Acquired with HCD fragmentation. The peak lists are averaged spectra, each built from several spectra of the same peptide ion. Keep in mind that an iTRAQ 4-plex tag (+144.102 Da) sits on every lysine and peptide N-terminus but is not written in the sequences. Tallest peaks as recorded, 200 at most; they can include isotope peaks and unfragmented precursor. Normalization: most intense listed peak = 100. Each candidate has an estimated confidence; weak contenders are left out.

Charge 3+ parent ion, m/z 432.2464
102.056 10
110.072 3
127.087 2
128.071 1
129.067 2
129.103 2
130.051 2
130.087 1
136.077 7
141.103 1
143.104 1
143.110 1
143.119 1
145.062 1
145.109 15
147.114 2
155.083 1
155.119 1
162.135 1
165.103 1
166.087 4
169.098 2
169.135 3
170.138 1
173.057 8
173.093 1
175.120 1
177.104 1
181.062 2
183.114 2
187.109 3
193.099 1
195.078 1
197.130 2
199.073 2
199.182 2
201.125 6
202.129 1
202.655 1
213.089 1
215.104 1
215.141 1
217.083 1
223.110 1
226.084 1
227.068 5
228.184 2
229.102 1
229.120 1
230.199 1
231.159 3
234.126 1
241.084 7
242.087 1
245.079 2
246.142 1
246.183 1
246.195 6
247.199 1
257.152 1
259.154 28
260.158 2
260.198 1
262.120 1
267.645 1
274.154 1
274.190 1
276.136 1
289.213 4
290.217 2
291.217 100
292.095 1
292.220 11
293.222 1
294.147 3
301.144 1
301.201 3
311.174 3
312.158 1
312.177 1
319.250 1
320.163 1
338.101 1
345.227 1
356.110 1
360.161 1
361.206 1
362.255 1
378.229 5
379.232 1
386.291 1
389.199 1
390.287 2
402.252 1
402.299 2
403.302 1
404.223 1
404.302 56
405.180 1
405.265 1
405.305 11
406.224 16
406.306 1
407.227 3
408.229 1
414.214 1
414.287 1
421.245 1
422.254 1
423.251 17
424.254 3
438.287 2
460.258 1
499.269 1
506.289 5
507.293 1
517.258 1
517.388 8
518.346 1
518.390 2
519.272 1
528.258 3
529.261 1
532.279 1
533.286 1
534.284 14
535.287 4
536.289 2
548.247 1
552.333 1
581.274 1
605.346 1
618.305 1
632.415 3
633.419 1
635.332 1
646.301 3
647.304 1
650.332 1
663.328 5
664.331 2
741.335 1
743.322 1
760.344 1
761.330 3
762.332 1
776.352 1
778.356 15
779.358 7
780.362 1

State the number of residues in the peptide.
Peptide length = 8 residues.

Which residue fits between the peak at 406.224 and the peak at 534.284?
The residue matching the gap of 128.060 is glutamine (Q), residue mass 128.059.

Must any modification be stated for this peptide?
No, none to report.

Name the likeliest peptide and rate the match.
NFQEDLLK (confident)

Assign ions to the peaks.
y1 291.217
y2 404.302
y2 2+ 202.655
y3 517.388
y4 632.415
b1 259.154
b2 406.224
b3 534.284
b4 663.328
b5 778.356
y1-NH3 274.190
y2-H2O 386.291
b2-NH3 389.199
b3-NH3 517.258
b4-NH3 646.301
b5-H2O 760.344
b5-NH3 761.330
a1 231.159
a2 378.229
a3 506.289
a4 635.332
int. DL-CO 201.125
int. ED-CO 217.083
int. ED-H2O 227.068
int. DL 229.120
int. ED 245.079
int. FQ 276.136
int. FQE 405.180
imm. E 102.056
tag ion 145.109
int. DL-CO isotope 202.129
b1 isotope 260.158
y1 isotope 292.220
y1 2nd isotope 293.222
a2 isotope 379.232
y2 isotope 405.305
y2 2nd isotope 406.306
b2 isotope 407.227
b2 2nd isotope 408.229
a3 isotope 507.293
y3 isotope 518.390
b3 isotope 535.287
b3 2nd isotope 536.289
y4 isotope 633.419
b4-NH3 isotope 647.304
b4 isotope 664.331
b5-NH3 isotope 762.332
b5 isotope 779.358
b5 2nd isotope 780.362

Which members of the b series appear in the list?
b1, b2, b3, b4 and b5.